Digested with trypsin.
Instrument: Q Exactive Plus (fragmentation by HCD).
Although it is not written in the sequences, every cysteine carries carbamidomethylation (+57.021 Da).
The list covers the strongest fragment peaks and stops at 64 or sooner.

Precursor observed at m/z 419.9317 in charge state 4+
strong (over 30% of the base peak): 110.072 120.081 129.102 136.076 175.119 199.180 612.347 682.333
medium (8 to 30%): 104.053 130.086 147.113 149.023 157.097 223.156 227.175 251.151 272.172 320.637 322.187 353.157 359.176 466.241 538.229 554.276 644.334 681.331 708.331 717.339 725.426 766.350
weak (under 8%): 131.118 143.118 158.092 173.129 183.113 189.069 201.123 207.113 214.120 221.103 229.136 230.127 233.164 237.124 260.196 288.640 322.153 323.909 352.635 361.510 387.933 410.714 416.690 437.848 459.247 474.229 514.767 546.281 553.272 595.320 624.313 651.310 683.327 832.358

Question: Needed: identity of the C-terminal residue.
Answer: Arginine (R).

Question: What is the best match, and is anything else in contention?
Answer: HM(+15.99)M(+15.99)YHLDGNSHFR (confidence 0.99)

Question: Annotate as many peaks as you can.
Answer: immonium H 110.072, y1 175.119, immonium Y 136.076, immonium F 120.081, y2 322.187, immonium M 104.053, y6++ 359.176, y6 717.339, y3++ 230.127, y3 459.247, y1-NH3 158.092, y9+++ 361.510, b2-CH4SO 221.103, y5-NH3++ 322.153, y7++ 416.690, y4 546.281

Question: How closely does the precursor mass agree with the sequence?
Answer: Theoretical m/z = 419.9319, thus error = -0.4 ppm.

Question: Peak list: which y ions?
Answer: y1, y2, y3, y4, y6, y7 and y9.